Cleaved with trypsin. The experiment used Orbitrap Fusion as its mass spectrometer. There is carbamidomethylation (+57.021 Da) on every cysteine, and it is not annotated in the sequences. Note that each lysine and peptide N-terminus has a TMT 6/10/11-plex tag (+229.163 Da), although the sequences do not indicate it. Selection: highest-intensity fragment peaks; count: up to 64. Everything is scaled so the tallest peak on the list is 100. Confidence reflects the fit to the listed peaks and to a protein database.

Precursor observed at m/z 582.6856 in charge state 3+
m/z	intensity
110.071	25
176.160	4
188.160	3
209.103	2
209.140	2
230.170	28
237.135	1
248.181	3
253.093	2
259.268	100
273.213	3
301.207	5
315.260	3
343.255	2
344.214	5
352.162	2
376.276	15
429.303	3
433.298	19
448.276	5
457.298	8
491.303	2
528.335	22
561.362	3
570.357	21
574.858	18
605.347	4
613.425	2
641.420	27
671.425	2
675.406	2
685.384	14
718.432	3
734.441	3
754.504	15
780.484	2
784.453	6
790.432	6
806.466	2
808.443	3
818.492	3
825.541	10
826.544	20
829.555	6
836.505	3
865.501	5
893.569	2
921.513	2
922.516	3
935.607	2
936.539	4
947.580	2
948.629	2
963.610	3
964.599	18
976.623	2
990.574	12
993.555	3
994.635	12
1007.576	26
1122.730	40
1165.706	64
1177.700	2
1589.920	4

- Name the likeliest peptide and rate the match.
  1) NIAIIAHVDHGK: 99%

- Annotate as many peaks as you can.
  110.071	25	imm(H)
176.160	4	n/a
188.160	3	n/a
209.103	2	n/a
209.140	2	n/a
230.170	28	intact tag
237.135	1	n/a
248.181	3	n/a
253.093	2	n/a
259.268	100	n/a
273.213	3	n/a
301.207	5	n/a
315.260	3	n/a
343.255	2	n/a
344.214	5	b_1+
352.162	2	int HVD
376.276	15	y_1+
429.303	3	a_2+
433.298	19	y_2+
448.276	5	n/a
457.298	8	b_2+
491.303	2	n/a
528.335	22	b_3+
561.362	3	n/a
570.357	21	y_3+
574.858	18	n/a
605.347	4	n/a
613.425	2	a_4+
641.420	27	b_4+
671.425	2	n/a
675.406	2	n/a
685.384	14	y_4+
718.432	3	n/a
734.441	3	n/a
754.504	15	b_5+
780.484	2	n/a
784.453	6	y_5+
790.432	6	n/a
806.466	2	n/a
808.443	3	n/a
818.492	3	n/a
825.541	10	b_6+
826.544	20	n/a
829.555	6	n/a
836.505	3	n/a
865.501	5	n/a
893.569	2	n/a
921.513	2	y_6+
922.516	3	n/a
935.607	2	n/a
936.539	4	n/a
947.580	2	n/a
948.629	2	n/a
963.610	3	n/a
964.599	18	n/a
976.623	2	n/a
990.574	12	n/a
993.555	3	n/a
994.635	12	n/a
1007.576	26	n/a
1122.730	40	n/a
1165.706	64	n/a
1177.700	2	n/a
1589.920	4	n/a

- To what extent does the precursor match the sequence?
  Error in ppm: -0.2 (calculated m/z 582.6857).